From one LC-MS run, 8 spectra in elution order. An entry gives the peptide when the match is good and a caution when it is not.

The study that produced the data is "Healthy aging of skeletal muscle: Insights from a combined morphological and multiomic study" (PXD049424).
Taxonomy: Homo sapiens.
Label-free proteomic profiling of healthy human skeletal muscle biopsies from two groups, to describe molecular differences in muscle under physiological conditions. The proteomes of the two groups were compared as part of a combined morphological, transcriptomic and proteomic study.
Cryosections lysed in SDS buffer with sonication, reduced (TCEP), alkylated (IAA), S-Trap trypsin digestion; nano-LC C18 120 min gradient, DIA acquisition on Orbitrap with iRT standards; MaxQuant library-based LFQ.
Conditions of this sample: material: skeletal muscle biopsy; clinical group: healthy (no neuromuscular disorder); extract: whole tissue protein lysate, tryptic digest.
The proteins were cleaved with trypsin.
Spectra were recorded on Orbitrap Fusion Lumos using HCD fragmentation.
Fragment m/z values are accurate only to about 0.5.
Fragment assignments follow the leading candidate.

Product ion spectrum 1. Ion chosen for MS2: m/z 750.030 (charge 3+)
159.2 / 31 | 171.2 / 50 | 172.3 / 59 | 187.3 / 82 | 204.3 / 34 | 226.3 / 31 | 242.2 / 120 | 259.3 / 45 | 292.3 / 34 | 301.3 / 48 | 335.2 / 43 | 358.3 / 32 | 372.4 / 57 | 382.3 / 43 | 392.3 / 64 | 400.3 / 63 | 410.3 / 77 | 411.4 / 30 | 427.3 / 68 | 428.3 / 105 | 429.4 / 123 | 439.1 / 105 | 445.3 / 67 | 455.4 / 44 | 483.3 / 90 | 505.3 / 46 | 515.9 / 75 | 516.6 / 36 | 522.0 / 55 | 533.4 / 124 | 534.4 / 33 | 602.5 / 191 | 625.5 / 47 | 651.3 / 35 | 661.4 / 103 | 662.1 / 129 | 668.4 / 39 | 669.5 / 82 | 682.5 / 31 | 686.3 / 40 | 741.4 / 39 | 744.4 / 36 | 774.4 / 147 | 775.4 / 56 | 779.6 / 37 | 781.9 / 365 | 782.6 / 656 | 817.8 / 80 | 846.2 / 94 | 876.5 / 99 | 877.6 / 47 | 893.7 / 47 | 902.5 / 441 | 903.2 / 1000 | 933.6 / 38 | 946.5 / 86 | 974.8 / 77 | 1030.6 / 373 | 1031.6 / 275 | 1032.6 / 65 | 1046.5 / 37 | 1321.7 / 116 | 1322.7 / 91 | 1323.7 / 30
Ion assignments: y2 204.3, y4 372.4, y5 429.4, y7 625.5, y8 682.5, y9 779.6, y10 876.5, y10++ 439.1, y11 933.6, y12 1030.6, y15 1321.7, y15++ 661.4, y18++ 781.9, y19++ 817.8, y20++ 846.2, y21++ 902.5, y21+++ 602.5, b5 445.3, b8 686.3, b8-H2O 668.4, a2 159.2, y10 iso1 877.6, y15 iso1 1322.7
Plausible peptides:
  GENGSP[Oxidation]GAP[Oxidation]GAPGHPGPPGPVGPAGK: 60%
  GENGSP[Oxidation]GAPGAP[Oxidation]GHPGPPGPVGPAGK: 10%
Too few site-determining ions to place the modification firmly.

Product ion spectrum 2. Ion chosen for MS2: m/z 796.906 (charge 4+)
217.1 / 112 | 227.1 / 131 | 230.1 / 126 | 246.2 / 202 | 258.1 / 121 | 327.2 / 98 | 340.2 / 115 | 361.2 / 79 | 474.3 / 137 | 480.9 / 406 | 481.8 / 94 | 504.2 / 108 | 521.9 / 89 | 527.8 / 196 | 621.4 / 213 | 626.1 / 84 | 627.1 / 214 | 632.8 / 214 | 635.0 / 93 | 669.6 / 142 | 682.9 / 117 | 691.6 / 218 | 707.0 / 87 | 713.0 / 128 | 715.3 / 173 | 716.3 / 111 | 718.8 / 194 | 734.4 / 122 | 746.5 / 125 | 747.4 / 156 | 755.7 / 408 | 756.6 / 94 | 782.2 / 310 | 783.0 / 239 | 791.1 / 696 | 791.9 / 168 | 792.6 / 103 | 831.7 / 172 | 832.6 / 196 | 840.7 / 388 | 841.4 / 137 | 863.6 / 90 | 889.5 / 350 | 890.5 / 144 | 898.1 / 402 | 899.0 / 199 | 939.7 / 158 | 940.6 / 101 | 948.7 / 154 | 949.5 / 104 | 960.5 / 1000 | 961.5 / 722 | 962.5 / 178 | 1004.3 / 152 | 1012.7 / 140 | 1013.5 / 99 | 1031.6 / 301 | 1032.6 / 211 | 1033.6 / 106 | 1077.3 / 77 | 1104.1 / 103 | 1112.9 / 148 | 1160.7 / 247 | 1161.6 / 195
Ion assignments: y2 246.2, y3 361.2, y4 474.3, y5 621.4, y6 734.4, y7 863.6, y8 960.5, y8++ 480.9, y9 1031.6, y10 1160.7, b3 258.1, b14++ 755.7, b16++ 840.7, b20++ 1077.3, b4-H2O 327.2, b17-H2O++ 889.5, b21-H2O++ 1104.1, a3 230.1, prec-H2O++++ 792.6, y8 iso1 961.5, y9 iso1 1032.6
Plausible peptides:
  Q[Deamidated]GASKPSRPTEEIQAVDTQEAPEIFLDVK: 35%
  QGASKPSRPTEEIQ[Deamidated]AVDTQEAPEIFLDVK: 25%
  QGASKPSRPTEEIQAVDTQ[Deamidated]EAPEIFLDVK: 25%
  QGASKPSRPTEEIQAVDTQEAPEIFLDVK picked at isotope +1: 5%

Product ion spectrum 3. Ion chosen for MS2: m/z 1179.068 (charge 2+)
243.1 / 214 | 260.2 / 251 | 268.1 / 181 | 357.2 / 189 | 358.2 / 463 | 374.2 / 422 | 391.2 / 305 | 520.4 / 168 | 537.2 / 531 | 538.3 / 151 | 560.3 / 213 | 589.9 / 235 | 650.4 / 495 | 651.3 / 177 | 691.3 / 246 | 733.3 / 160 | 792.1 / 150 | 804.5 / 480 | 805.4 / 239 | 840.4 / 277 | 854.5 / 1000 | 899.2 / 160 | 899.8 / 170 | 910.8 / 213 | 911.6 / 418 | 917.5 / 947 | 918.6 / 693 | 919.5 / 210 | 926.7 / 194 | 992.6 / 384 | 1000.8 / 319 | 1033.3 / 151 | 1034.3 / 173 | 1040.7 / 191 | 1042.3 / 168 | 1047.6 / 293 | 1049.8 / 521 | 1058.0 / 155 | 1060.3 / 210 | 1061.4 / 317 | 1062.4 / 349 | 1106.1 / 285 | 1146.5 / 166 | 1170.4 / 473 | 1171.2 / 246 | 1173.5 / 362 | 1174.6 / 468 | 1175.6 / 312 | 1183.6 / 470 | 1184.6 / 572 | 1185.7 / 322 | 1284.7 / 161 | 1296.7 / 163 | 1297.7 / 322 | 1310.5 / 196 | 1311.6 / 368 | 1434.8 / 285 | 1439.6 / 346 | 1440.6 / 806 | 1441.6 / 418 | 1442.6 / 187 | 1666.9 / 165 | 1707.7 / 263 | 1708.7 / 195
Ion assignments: no assignments
Plausible peptides: no peptide assigned

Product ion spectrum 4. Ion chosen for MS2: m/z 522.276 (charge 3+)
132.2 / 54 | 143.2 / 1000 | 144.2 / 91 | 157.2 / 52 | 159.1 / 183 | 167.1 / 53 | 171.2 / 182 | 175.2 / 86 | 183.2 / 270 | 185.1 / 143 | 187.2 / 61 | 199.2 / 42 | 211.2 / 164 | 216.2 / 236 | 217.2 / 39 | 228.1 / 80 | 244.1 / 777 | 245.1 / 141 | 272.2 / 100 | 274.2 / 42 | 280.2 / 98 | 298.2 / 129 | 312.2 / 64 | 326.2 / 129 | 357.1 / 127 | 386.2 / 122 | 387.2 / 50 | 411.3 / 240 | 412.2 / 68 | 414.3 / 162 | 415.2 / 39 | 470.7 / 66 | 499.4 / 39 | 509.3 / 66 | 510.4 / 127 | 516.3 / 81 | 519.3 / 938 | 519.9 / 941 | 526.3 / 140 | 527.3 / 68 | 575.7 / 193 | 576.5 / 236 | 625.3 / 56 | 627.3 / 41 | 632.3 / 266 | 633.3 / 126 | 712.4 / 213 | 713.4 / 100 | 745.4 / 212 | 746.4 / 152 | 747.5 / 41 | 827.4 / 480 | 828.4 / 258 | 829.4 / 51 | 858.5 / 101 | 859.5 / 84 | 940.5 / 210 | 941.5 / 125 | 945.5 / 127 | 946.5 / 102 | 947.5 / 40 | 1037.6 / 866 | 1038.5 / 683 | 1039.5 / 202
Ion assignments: y1 175.2, y2 274.2, y3 411.3, y4 526.3, y5 625.3, y6 712.4, y7 827.4, y8 940.5, y9 1037.6, y9++ 519.3, b2 171.2, b3 228.1, b5 527.3, b10++ 519.9, y1-H2O 157.2, a2 143.2, a4 386.2, a5 499.4, b4 or y7++ 414.3, prec-H2O+++ 516.3, immonium W 159.1, y3 iso1 412.2, y6 iso1 713.4, y7 iso1 828.4, y8 iso1 941.5, y9 iso1 1038.5
Plausible peptides:
  GIGWIPLDSVDHVR picked at isotope +1: 75%

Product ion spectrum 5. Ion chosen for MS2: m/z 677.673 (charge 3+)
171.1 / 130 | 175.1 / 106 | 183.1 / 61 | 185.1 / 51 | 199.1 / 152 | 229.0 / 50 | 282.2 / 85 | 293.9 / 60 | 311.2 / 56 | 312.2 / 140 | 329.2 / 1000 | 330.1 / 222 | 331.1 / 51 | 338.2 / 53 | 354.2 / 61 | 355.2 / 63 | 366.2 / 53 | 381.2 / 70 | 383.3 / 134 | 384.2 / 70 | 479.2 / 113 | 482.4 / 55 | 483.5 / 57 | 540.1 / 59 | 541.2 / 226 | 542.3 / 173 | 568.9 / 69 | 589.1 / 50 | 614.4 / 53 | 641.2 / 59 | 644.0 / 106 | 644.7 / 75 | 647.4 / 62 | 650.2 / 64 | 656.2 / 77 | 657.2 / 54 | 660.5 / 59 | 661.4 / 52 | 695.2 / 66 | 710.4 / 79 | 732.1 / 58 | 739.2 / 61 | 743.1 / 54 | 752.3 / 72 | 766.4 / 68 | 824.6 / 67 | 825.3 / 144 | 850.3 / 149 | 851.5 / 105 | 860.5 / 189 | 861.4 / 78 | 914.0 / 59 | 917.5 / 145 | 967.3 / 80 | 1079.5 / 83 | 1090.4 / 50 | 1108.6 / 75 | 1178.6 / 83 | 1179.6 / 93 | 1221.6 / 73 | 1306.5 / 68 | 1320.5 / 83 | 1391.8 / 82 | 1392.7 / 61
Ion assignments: no assignments
Plausible peptides: unidentified

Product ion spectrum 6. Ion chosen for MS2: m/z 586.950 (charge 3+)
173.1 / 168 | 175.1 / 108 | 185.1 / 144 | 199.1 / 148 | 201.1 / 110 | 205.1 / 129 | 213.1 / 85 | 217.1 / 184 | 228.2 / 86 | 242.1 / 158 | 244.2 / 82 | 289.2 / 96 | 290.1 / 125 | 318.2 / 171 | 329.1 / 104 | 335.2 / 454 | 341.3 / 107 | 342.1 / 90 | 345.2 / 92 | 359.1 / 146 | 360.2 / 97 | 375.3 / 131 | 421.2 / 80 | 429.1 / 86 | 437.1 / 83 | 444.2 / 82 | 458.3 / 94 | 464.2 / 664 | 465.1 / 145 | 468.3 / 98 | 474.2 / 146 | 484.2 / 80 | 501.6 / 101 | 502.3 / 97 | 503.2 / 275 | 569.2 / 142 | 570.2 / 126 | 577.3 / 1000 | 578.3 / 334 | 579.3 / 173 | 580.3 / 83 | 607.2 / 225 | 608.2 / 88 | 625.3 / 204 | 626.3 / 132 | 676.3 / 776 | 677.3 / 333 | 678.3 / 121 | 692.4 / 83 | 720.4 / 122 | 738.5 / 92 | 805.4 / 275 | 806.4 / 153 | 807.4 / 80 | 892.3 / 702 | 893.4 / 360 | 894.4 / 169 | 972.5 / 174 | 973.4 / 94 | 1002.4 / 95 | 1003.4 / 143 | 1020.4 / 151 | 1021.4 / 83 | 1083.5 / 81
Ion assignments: y1 175.1, y2 335.2, y3 464.2, y4 577.3, y4++ 289.2, y5 676.3, y6 805.4, y7 892.3, b2 205.1, b3 318.2, b4 375.3, b6 625.3, b7 738.5, b10 1083.5, b5-H2O 444.2, b7-H2O 720.4, y3 iso1 465.1, y4 iso1 578.3, y5 iso1 677.3, y7 iso1 893.4
Plausible peptides:
  FGIGSYLQ[Deamidated]SEVIEC[Carbamidomethyl]R: 90%

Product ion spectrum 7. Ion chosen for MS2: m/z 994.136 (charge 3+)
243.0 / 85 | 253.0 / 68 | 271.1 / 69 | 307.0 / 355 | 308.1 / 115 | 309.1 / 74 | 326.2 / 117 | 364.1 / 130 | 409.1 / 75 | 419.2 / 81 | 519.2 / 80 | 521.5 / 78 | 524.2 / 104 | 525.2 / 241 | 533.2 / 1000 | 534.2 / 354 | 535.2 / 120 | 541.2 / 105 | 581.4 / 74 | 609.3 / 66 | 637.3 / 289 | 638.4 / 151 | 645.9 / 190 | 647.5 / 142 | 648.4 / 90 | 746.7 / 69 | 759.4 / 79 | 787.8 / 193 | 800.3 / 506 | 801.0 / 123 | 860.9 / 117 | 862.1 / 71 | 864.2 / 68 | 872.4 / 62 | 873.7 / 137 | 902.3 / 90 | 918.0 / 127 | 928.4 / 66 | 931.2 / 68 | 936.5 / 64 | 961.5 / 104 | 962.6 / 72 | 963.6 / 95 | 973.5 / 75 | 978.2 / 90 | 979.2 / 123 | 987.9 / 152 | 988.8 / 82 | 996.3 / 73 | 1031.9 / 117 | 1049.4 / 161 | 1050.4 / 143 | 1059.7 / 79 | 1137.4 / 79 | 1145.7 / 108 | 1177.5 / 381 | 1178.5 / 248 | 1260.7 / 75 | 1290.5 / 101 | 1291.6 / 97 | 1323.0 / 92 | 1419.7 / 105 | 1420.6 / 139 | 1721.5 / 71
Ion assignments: y2 307.0, y4 533.2, y6 759.4, y7 872.4, y10 1145.7, y11 1260.7, y16++ 902.3, y19++ 1059.7, b4 409.1, b5 524.2, b6 637.3, b9 978.2, b10 1049.4, b10++ 525.2, b11 1177.5, b12 1290.5, b12++ 645.9, b13 1419.7, b16++ 860.9, y3-NH3 419.2, b19-H2O++ 996.3, a6 609.3, b15-NH3++ or b15-H2O++ 787.8, y4 iso1 534.2, b6 iso1 638.4, b11 iso1 1178.5, b12 iso1 1291.6
Plausible peptides:
  DGVHDIPEDAQLETAEN[Deamidated]SSVIIIPEC[Carbamidomethyl]K: 70%
  DGVHDIPEDAQ[Deamidated]LETAENSSVIIIPEC[Carbamidomethyl]K: 5%
Too few site-determining ions to place the modification firmly.

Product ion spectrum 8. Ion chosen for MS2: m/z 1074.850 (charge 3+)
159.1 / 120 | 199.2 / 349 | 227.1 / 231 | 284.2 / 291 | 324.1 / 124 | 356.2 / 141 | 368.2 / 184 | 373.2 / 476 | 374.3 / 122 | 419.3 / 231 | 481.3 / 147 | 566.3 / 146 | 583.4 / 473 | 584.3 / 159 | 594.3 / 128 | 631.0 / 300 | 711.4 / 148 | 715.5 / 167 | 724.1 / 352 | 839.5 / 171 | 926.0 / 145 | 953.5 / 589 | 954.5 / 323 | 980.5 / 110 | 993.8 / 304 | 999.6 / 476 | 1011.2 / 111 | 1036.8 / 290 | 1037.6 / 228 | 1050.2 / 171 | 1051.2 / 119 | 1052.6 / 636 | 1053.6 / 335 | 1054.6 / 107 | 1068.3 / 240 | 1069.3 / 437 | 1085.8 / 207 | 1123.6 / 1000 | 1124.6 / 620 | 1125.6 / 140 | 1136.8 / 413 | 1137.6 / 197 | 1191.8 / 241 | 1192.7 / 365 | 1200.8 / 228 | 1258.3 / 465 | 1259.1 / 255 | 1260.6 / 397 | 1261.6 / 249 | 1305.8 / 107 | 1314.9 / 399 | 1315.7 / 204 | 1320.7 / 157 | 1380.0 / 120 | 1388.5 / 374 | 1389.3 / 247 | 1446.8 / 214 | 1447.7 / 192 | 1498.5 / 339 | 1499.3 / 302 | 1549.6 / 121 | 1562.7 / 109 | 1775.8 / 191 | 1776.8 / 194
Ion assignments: y3 373.2, y5 583.4, y6 711.4, y7 839.5, y8 953.5, y9 1052.6, y10 1123.6, y11 1260.6, y11++ 631.0, y12 1446.8, y12++ 724.1, y18++ 1068.3, y19++ 1136.8, y21++ 1258.3, y22++ 1314.9, y23++ 1388.5, y24+++ 980.5, y25++ 1498.5, y25+++ 999.6, b2 227.1, b3 284.2, b5 594.3, b18++ 1085.8, b20++ 1192.7, b22++ 1320.7, a2 199.2, a4 419.3, y3-NH3 or y6++ 356.2, y5-NH3 or a5 566.3, immonium W 159.1, y3 iso1 374.3, y5 iso1 584.3, y8 iso1 954.5, y9 iso1 1053.6, y10 iso1 1124.6, y11 iso1 1261.6, y12 iso1 1447.7
Plausible peptides:
  ILGYFLDQ[Deamidated]HDSEELDWHAVNQQPIPTR: 40%
  ILGYFLDQHDSEELDWHAVN[Deamidated]QQPIPTR: 20%
Too few site-determining ions to place the modification firmly.